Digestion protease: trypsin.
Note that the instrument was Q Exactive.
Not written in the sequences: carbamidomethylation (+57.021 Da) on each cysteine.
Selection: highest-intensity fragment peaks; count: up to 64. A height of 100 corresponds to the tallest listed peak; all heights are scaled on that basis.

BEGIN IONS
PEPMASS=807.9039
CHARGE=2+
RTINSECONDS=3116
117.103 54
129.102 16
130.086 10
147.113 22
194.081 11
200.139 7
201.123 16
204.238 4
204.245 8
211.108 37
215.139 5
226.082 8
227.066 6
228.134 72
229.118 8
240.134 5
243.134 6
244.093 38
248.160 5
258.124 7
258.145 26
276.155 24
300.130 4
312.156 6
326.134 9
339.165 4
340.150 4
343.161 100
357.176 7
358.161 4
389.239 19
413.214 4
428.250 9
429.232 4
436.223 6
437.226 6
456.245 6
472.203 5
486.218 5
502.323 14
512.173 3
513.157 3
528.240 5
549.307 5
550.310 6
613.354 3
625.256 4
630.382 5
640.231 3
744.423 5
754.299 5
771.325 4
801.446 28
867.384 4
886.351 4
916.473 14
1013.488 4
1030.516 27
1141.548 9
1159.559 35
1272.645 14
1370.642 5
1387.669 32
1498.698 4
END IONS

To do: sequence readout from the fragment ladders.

With a charge of 2+, the precursor at m/z 807.9039 amounts to 1613.793 Da as a neutral molecule.

y fragments, read from the C-terminus, starting with one water and one proton (19.018):
y1 147.113: +128.095 = K
y2 276.155: +129.042 = E
y3 389.239: +113.084 = L/I
y4 502.323: +113.084 = L/I
y5 630.382: +128.059 = Q
y6 744.423: +114.041 = N
y7 801.446: +57.023 = G
y8 916.473: +115.027 = D
y9 1030.516: +114.043 = N
y10 1159.559: +129.043 = E
y11 1272.645: +113.086 = L/I
y12 1387.669: +115.024 = D
From the final y ion to the whole peptide (MH+): 227.13 = perhaps A + R, or L/I + N, or Q + V (order unknown)

Beginning at a proton (1.007), read the b ions from the N-terminus:
b2 228.134: +227.127 = perhaps A + R, or L/I + N, or Q + V (order unknown)
b3 343.161: +115.027 = D
b4 456.245: +113.084 = L/I

What the steps support is [227.127]DLENDGNQLLEK; they leave the rest open. Leu and Ile weigh the same, so both are written L.

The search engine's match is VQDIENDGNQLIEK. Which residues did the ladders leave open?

- VQ: calculated 227.127, observed 227.127
Peptide mass: 1613.790 Da (calculated).

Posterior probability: 0.99
Fragment assignments: 129.102 -> y1-H2O, 130.086 -> y1-NH3, 147.113 -> y1, 200.139 -> a2, 201.123 -> int DI-CO, 211.108 -> b2-NH3, 215.139 -> int IE-CO, 228.134 -> b2, 229.118 -> int DI, 243.134 -> int IE, 244.093 -> int QD, 258.145 -> y2-H2O, 276.155 -> y2, 300.130 -> int GNQ, 326.134 -> b3-NH3, 340.150 -> int DIE-H2O, 343.161 -> b3, 357.176 -> int QDI, 358.161 -> int DIE, 389.239 -> y3, 413.214 -> int GNQL, 428.250 -> a4, 456.245 -> b4, 472.203 -> int DIEN, 486.218 -> int QDIE, 502.323 -> y4, 613.354 -> y5-NH3, 630.382 -> y5, 744.423 -> y6, 801.446 -> y7, 916.473 -> y8, 1013.488 -> y9-NH3, 1030.516 -> y9, 1141.548 -> y10-H2O, 1159.559 -> y10, 1272.645 -> y11, 1370.642 -> y12-NH3, 1387.669 -> y12, 1498.698 -> y13-NH3